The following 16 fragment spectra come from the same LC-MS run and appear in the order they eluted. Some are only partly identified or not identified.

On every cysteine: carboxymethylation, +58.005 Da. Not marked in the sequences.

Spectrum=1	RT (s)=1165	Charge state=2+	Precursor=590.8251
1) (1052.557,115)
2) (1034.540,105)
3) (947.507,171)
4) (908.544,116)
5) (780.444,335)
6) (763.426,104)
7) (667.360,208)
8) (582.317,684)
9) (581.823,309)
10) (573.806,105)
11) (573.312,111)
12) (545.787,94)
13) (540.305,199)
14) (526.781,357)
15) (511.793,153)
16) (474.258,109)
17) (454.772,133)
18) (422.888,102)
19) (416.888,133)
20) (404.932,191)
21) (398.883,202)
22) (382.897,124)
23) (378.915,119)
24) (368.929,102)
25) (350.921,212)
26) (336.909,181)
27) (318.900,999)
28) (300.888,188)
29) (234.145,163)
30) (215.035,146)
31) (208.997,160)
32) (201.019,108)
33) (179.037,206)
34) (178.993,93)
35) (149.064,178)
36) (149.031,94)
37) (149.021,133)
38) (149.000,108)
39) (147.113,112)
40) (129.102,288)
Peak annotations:
  129.102 y1-H2O
  147.113 y1
  234.145 y2
  454.772 y7^2
  474.258 b8^2
  511.793 y8^2
  540.305 y9^2
  581.823 prec-H2O^2
  582.317 prec-NH3^2
  667.360 y5
  780.444 y6
  908.544 y7
  947.507 b8
  1034.540 b9
Sequences that fit:
#1 TGNKIRYNSK	high
Intensity explained: 40%
Order not shown by the fragments: R6-N8

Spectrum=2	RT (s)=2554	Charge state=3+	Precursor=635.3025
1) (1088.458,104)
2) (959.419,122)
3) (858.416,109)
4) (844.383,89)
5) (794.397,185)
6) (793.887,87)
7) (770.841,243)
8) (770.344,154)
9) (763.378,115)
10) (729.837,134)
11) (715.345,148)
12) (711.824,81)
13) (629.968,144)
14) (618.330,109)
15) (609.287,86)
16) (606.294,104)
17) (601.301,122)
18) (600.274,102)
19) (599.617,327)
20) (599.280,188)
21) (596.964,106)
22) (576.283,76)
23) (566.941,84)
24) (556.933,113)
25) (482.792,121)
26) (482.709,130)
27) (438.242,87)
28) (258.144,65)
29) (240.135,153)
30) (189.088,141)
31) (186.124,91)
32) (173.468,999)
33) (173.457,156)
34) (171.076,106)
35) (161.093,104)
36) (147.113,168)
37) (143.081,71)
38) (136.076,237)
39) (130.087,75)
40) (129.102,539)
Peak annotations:
  129.102 y1-H2O
  130.087 y1-NH3
  136.076 immonium Y
  147.113 y1
  161.093 a2
  171.076 b2-H2O
  189.088 b2
  258.144 y2-NH3
  438.242 y3
  600.274 y9-NH3^2
  601.301 y4
  606.294 y14^3
  715.345 y5
  729.837 y11^2
  793.887 y12^2
  844.383 y6
  858.416 y13^2
  959.419 y7
  1088.458 y8
Sequences that fit:
#1 STEKLEKEDENYYQK	high
Intensity explained: 41%
Order not shown by the fragments: L5-K7, Y13-Q14

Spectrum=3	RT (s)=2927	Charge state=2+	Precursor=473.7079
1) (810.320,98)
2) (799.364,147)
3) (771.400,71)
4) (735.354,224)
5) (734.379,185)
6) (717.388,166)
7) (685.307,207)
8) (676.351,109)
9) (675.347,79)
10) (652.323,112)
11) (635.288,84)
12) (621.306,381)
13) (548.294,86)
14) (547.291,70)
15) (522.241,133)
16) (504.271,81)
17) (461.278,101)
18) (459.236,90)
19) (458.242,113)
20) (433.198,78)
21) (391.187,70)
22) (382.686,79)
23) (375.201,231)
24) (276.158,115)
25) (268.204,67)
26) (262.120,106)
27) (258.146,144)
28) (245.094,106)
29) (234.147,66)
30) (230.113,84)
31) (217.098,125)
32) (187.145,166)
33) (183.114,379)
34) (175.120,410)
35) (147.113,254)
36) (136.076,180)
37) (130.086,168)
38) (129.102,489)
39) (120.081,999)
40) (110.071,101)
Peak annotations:
  120.081 immonium F
  136.076 immonium Y
  175.120 y1
  245.094 b2-NH3
  262.120 b2
  375.201 y3
  458.242 y4-CH4SO
  522.241 y4
  621.306 y5-CH4SO
  685.307 y5
Sequences that fit:
#1 FNYM[Oxidation]AER	high
Intensity explained: 41%
Order not shown by the fragments: F1-N2, A5-E6

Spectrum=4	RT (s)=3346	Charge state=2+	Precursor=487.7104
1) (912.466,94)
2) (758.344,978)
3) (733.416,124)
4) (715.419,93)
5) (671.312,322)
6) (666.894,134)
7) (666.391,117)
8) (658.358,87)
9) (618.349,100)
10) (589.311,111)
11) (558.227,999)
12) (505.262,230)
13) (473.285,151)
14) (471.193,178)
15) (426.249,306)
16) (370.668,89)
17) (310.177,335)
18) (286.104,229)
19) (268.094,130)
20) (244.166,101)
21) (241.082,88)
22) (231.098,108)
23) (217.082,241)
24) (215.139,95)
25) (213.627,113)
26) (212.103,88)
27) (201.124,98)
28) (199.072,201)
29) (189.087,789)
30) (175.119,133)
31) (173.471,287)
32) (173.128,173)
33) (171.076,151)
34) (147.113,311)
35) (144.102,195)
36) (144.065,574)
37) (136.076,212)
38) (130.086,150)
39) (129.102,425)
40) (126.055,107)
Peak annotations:
  129.102 y1-H2O
  130.086 y1-NH3
  136.076 immonium Y
  147.113 y1
  173.128 internal SI-CO
  189.087 a2
  199.072 b2-H2O
  201.124 internal SI
  217.082 b2
  286.104 b3-H2O
  310.177 y2
  370.668 y6-H2O^2
  471.193 y3
  558.227 y4
  671.312 y5
  758.344 y6
Sequences that fit:
#1 DTSISCYK	high
Intensity explained: 61%
Order not shown by the fragments: D1-T2

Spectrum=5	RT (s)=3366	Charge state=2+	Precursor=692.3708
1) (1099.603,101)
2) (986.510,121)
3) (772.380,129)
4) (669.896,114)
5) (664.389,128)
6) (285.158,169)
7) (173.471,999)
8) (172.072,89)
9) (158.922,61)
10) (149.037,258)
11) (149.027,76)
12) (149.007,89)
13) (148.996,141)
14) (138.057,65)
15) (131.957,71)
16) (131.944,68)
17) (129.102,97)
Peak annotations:
  172.072 b2
  285.158 b3
  772.380 y7
  986.510 y9
  1099.603 y10
Sequences that fit:
#1 NGILTISHATSNR	fairly high
Intensity explained: 22%
Order not shown by the fragments: N1-G2, T5-I6, S7-R13

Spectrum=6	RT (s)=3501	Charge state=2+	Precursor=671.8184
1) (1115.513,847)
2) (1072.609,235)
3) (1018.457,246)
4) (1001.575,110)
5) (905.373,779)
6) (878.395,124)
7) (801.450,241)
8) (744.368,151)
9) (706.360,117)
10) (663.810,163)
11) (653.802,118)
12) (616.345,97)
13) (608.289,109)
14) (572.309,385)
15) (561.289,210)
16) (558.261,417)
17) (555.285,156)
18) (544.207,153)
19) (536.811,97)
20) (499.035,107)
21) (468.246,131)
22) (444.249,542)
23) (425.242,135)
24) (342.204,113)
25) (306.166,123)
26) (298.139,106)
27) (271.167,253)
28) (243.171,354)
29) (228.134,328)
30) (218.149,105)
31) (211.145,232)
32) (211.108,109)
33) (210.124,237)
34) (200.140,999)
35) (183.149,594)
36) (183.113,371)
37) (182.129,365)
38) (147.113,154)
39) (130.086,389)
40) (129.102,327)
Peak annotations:
  129.102 y1-H2O
  130.086 y1-NH3
  147.113 y1
  183.149 internal PI-CO
  200.140 a2
  210.124 b2-H2O
  211.108 b2-NH3
  211.145 internal PI
  218.149 y2
  228.134 b2
  298.139 internal PEA
  444.249 y4
  544.207 internal PICGD
  555.285 y5-NH3
  558.261 y10^2
  572.309 y5
  905.373 y8
  1018.457 y9
  1115.513 y10
Sequences that fit:
#1 QVPICGDQPEAK	high
Intensity explained: 66%
Order not shown by the fragments: Q1-V2, C5-D7, P9-E10

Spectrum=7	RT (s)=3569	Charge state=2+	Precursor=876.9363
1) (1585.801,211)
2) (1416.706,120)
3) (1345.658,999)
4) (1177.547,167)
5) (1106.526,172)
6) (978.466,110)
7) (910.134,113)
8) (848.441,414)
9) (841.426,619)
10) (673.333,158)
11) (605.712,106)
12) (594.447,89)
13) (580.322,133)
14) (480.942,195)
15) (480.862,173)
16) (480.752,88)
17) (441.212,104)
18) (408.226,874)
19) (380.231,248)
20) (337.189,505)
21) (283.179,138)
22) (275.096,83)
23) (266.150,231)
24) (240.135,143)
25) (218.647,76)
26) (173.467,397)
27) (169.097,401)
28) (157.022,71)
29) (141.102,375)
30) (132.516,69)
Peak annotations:
  141.102 a2
  169.097 b2
  240.135 internal PAA
  266.150 b3
  337.189 b4
  380.231 a5
  408.226 b5
  580.322 y6
  673.333 y14^2
  841.426 y18^2
  848.441 y9
  1106.526 y11
  1345.658 y14
  1416.706 y15
Sequences that fit:
#1 APPAAPAAEEPGNPGGPPR	high
Intensity explained: 71%
Order not shown by the fragments: P6-A8, P11-N13, P14-R19

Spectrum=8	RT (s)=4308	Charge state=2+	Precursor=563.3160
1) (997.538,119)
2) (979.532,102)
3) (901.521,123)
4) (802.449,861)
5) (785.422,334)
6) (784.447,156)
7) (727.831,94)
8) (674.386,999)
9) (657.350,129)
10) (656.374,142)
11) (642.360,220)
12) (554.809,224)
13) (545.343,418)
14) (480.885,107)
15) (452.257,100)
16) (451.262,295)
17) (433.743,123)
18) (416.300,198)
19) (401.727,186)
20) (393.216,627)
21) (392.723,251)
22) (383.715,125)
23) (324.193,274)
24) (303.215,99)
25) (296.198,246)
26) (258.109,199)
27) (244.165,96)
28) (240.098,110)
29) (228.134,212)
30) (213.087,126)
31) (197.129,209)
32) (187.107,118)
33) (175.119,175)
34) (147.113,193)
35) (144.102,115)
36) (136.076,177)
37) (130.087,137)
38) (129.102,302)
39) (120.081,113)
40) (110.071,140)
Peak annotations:
  129.102 y1-H2O
  130.087 y1-NH3
  147.113 y1
  197.129 a2
  228.134 internal VQ
  240.098 internal QE-H2O
  258.109 internal QE
  296.198 a3
  303.215 y2
  324.193 b3
  392.723 y6-H2O^2
  393.216 y6-NH3^2
  401.727 y6^2
  416.300 y3
  451.262 y7^2
  452.257 b4
  545.343 y4
  554.809 prec-NH3^2
  656.374 y5-H2O
  674.386 y5
  785.422 y6-NH3
  802.449 y6
  901.521 y7
  979.532 b8
Sequences that fit:
#1 [Gln->pyro-Glu]-QLVQEELRK	high
Intensity explained: 76%
Order not shown by the fragments: Q1-L2

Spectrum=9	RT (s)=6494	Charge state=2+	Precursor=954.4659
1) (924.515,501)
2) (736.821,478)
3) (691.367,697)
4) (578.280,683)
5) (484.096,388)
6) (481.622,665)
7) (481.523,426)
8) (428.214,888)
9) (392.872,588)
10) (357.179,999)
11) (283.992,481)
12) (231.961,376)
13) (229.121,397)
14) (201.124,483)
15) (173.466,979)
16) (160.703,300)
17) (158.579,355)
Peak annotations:
  201.124 a2
  229.121 b2
  357.179 b3
  428.214 b4
  578.280 y5
  691.367 y6
Sequences that fit:
#1 DIQAVM[Oxidation]EETAILSTENK	fairly high
Intensity explained: 43%
Order not shown by the fragments: D1-I2, V5-I11, S13-K17

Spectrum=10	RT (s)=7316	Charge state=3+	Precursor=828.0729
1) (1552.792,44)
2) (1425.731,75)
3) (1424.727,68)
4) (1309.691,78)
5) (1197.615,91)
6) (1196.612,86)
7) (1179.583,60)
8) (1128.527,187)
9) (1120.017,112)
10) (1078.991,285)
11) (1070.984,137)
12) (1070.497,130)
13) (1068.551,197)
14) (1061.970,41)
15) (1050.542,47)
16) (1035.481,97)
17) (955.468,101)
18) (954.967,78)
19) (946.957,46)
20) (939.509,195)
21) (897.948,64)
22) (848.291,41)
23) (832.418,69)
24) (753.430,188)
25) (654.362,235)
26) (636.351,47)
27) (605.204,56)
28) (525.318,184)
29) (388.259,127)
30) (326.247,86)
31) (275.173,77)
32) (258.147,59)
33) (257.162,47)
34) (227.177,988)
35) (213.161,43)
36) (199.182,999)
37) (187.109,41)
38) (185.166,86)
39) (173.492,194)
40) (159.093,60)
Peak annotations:
  159.093 immonium W
  185.166 internal LV-CO
  187.109 internal VS
  199.182 a2
  213.161 internal LV
  227.177 b2
  257.162 y2-H2O
  258.147 y2-NH3
  275.173 y2
  326.247 b3
  388.259 y3
  525.318 y4
  636.351 y5-H2O
  654.362 y5
  753.430 y6
  832.418 y13-NH3^2
  897.948 y14^2
  939.509 y7
  954.967 y15^2
  955.468 y15^2 iso1
  1035.481 y16^2
  1050.542 y8-H2O
  1068.551 y8
  1078.991 y17^2
  1120.017 y18-NH3^2
  1128.527 y18^2
  1179.583 y9-NH3
  1196.612 y9
  1197.615 y9 iso1
  1309.691 y10
  1424.727 y11
  1425.731 y11 iso1
  1552.792 y12
Sequences that fit:
#1 ILVSCNNQQDLQEWVEHLQK	high
Intensity explained: 89%
Order not shown by the fragments: N7-Q8, Q19-K20

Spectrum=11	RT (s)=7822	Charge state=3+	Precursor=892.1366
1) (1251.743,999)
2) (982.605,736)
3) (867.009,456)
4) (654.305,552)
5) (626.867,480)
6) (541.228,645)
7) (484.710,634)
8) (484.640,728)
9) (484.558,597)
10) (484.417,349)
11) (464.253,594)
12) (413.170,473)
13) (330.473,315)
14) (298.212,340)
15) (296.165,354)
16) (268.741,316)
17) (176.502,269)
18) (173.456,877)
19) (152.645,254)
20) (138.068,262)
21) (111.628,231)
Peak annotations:
  296.165 internal PPT
  413.170 b4
  541.228 b5
  654.305 b6
  867.009 y18^2
  982.605 y10
  1251.743 y13
Sequences that fit:
#1 [Gln->pyro-Glu]-QETAQISSNPPTSVPTAPALSSVIAPK	low

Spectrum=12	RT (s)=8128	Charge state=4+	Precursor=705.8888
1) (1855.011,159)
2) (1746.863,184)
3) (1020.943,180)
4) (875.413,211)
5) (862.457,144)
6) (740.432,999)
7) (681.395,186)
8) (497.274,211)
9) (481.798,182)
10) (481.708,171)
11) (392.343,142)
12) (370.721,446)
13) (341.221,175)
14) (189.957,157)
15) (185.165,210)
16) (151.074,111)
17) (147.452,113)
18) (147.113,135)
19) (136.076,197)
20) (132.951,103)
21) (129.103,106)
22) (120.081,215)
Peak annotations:
  129.103 y1-H2O
  136.076 immonium Y
  147.113 y1
  185.165 a2
  341.221 b3
  370.721 y7^2
  497.274 internal PANTL
  740.432 y7
Sequences that fit:
#1 VLQAIDSIHQVGVYCLALVPANTLPK	low

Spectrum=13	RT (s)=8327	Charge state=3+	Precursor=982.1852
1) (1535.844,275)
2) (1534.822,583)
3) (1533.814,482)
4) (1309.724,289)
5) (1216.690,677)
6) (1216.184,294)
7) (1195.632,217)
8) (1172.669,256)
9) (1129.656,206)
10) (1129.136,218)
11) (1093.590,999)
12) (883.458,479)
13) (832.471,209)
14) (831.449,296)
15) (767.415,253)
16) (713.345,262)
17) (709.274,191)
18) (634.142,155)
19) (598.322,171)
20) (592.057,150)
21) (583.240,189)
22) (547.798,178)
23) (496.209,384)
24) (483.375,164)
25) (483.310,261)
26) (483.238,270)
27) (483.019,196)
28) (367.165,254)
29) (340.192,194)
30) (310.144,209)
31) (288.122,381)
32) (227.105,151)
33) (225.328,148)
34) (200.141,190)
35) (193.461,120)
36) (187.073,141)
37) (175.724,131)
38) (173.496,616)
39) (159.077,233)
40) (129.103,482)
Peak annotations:
  159.077 internal TG
  187.073 internal GE
  200.141 internal AK
  227.105 b2
  288.122 internal TGE
  310.144 b3-H2O
  340.192 internal PEL
  367.165 b4-H2O
  496.209 b5-H2O
  583.240 b6-H2O
  713.345 y5
  767.415 y13^2
  883.458 y7
  1093.590 y9
  1172.669 y21^2
  1216.184 y22^2
  1216.690 y22^2 iso1
  1533.814 y13
  1534.822 y13 iso1
Sequences that fit:
#1 EPTGESSGLQLLAKPELTPLGIFYNNR	fairly high
Intensity explained: 57%
Order not shown by the fragments: E1-P2, T3-E5, S7-K14, P15-T18, P19-L20, G21-I22, F23-R27

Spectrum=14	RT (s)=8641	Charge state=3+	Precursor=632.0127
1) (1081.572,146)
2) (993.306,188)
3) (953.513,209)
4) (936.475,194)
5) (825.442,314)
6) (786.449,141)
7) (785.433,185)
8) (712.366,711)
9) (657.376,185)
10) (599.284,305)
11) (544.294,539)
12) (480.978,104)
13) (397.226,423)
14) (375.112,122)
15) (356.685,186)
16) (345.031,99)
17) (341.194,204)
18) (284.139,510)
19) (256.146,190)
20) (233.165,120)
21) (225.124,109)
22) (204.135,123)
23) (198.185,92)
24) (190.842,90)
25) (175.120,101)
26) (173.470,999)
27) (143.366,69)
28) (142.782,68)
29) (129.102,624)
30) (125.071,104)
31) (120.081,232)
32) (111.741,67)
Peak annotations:
  120.081 immonium F
  129.102 a2
  204.135 y2
  256.146 internal PW-CO
  284.139 internal PW
  341.194 y3
  356.685 y6^2
  397.226 internal PWL
  544.294 internal PWLF
  599.284 y5
  657.376 internal PWLFL
  712.366 y6
  785.433 internal PWLFLQ
  825.442 y7
  936.475 y8-NH3
  953.513 y8
  1081.572 y9
Sequences that fit:
#1 GVPWLFLQQILEEHGK	fairly high
Intensity explained: 68%
Order not shown by the fragments: G1-L7, G15-K16

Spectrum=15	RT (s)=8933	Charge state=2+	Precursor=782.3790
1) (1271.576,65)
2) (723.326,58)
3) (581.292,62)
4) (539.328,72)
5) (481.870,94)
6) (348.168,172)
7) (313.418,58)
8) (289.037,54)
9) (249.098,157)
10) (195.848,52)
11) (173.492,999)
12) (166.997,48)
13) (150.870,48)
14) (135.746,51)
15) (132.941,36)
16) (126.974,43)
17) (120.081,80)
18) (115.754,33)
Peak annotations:
  120.081 immonium F
  249.098 b2
  348.168 b3
  581.292 y5
  723.326 b6
  1271.576 b11-NH3
Sequences that fit:
#1 [Gln->pyro-Glu]-QHVLDM[Oxidation]LFSAFEK	fairly high
Intensity explained: 27%
Order not shown by the fragments: Q1-H2, L4-M6, L7-F8, S9-K13

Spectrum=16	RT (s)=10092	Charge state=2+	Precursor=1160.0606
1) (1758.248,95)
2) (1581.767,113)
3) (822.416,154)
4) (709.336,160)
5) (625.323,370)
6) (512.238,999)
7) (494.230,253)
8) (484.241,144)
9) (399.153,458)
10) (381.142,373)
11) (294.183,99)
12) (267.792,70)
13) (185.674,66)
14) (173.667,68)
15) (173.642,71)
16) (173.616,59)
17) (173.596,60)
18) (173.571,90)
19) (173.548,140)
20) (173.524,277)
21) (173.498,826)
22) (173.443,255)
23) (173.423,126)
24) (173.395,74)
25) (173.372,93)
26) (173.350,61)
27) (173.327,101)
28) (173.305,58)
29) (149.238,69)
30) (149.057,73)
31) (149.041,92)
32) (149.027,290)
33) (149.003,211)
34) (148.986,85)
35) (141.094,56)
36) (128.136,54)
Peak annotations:
  294.183 y2
  381.142 b4-H2O
  399.153 b4
  484.241 a5
  494.230 b5-H2O
  512.238 b5
  625.323 b6
  709.336 y5
  822.416 y6
Sequences that fit:
#1 [Gln->pyro-Glu]-QGTELLIQSDNDTVINDWFK	fairly high
Intensity explained: 45%
Order not shown by the fragments: Q1-E4, I7-V14, N16-W18, F19-K20

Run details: Sample species: Homo sapiens. Experimental condition: material: immortalized podocytes, streptavidin pulldown; treatment: BioID bait Rac1; genotype: nucleotide-free mutant. The peptides come from proteins digested with trypsin. For these measurements the instrument was Orbitrap Fusion.